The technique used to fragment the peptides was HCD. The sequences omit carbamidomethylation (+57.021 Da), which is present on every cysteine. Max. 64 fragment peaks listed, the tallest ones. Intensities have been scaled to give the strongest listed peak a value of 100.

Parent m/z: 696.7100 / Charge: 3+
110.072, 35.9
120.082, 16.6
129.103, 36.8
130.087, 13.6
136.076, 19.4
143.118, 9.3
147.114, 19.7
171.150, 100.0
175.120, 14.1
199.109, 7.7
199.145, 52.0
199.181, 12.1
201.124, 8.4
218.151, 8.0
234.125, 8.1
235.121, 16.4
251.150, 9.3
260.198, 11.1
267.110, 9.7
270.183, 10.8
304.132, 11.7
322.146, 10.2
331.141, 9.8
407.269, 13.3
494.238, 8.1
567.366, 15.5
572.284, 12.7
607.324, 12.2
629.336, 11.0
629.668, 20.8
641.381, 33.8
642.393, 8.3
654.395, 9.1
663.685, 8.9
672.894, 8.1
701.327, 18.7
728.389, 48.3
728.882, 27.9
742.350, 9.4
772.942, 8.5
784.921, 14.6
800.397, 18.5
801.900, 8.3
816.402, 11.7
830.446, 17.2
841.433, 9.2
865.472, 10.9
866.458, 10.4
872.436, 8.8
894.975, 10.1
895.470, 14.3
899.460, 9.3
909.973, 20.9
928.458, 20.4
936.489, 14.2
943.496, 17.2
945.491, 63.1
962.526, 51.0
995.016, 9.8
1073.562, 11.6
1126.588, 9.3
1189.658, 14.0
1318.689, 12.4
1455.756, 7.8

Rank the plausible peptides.
VVASYLHEVQPHSPHFLK
Certainty: confident

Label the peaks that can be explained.
171.15 a2+, 945.49 y16++, 199.15 b2+, 962.53 y8+, 728.39 y12++, 129.10 y1-H2O+, 110.07 immonium H, 641.38 y5+, 909.97 y15++, 147.11 y1+, 136.08 immonium Y, 120.08 immonium F, 235.12 PH internal, 784.92 y13++, 936.49 y16-H2O++, 1189.66 y10+, 130.09 y1-NH3+, 407.27 y3+, 1318.69 y11+, 1073.56 y9-NH3+, 260.20 y2+, 865.47 y7+, 270.18 b3+, 866.46 y14++, 995.02 y17++, 267.11 HE internal, 899.46 b8+, 1126.59 b10+, 251.15 LH internal, 841.43 b15++, 663.69 y17+++, 494.24 HEVQ internal, 1455.76 y12+